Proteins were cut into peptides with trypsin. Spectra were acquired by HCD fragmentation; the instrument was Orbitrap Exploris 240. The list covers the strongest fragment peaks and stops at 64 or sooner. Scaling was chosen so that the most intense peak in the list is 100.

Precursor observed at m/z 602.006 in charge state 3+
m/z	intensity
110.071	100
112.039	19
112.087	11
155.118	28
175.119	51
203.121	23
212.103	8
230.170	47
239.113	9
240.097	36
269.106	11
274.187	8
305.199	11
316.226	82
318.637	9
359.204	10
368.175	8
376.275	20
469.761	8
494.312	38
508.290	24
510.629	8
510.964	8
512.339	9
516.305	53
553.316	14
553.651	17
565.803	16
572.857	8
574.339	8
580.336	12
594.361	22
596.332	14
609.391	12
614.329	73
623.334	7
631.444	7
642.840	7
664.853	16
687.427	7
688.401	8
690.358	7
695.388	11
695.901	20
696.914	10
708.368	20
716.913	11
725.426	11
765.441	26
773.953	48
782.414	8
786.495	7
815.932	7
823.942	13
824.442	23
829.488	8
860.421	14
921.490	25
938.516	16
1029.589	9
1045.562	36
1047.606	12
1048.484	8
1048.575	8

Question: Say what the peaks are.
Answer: 175.119 y1, 359.204 y3, 938.516 y9, 469.761 y9²⁺, 696.914 y11²⁺, 725.426 y12²⁺, 773.953 y13²⁺, 516.305 y13³⁺, 553.316 b9²⁺, 824.442 y8-NH3, 921.490 y9-NH3, 688.401 y11-NH3²⁺, 716.913 y12-NH3²⁺, 765.441 y13-NH3²⁺, 240.097 b2-H2O, 596.332 prec-NH3³⁺, 512.339 int. GPK(tmt), 609.391 int. PGPK(tmt), 112.087 Imm-R-NH3, 230.170 intact tag

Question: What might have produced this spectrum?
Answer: {"(ac)-SQPGPK(tmt)PAASPRPSR": "99%"}